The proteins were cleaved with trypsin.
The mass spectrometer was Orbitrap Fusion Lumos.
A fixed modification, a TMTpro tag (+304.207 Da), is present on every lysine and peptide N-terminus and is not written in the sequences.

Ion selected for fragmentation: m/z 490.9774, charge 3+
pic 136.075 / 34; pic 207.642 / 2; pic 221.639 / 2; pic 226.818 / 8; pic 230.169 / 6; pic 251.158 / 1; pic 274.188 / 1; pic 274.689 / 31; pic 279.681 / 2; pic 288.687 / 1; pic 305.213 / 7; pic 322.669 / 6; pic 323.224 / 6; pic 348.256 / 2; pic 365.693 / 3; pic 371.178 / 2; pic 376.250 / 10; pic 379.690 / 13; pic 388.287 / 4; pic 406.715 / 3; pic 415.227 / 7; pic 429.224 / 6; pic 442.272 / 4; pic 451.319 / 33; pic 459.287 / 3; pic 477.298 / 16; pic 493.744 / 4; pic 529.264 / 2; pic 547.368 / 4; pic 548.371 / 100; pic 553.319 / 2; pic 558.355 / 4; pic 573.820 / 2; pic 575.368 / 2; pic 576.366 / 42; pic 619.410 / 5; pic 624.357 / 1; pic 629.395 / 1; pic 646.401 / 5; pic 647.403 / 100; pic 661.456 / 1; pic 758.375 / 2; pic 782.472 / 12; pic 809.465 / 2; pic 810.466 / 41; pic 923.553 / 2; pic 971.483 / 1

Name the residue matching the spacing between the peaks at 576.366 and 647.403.
The spacing comes out at 71.037. That corresponds to alanine (A), residue mass 71.037.

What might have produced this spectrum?
ATVAYIPK
P(correct): 99%

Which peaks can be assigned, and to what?
136.08 [imm. Y] | 274.69 [y2++] | 305.21 [tag ion] | 348.26 [a1+] | 376.25 [b1+] | 451.32 [y1+] | 459.29 [b2-H2O+] | 477.30 [b2+] | 548.37 [y2+] | 558.36 [b3-H2O+] | 576.37 [b3+] | 619.41 [a4+] | 629.40 [b4-H2O+] | 647.40 [b4+] | 661.46 [y3+] | 782.47 [a5+] | 810.47 [b5+] | 923.55 [b6+]

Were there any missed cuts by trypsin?
No missed sites.

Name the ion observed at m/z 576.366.
What appears at m/z 576.366 is b3+, namely the first 3 residues (ATV), charge 1+.